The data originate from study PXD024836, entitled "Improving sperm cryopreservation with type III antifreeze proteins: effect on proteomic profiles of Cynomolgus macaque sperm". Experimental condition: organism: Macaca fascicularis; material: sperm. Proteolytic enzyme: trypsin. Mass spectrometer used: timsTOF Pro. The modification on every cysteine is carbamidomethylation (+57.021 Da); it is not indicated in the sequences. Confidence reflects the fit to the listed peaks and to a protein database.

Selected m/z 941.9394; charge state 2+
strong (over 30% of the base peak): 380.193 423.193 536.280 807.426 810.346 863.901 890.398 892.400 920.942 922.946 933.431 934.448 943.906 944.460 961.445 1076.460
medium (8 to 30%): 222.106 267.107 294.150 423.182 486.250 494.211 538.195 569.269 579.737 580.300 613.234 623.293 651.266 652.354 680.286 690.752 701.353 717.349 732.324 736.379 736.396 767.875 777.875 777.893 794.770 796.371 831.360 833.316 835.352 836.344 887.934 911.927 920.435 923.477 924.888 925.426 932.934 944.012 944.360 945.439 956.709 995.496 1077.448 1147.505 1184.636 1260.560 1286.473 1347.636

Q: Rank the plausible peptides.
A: (+43.01)-IHEISLADAGTYYCVK (confidence 90%)

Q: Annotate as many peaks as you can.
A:
569.27	y4
732.32	y5
890.40	y7
961.45	y8
1076.46	y9
1147.51	y10
1260.56	y11
1347.64	y12
863.90	y15(2+)
294.15	b2
423.19	b3
536.28	b4
736.40	b6
807.43	b7
810.35	b14-18(2+)
932.93	precursor-18(2+)
933.43	precursor-17(2+)

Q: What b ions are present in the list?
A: b2, b3, b4, b6 and b7.

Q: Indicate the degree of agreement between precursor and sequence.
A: m/z calculated: 941.9538. Resulting error: -15.3 ppm.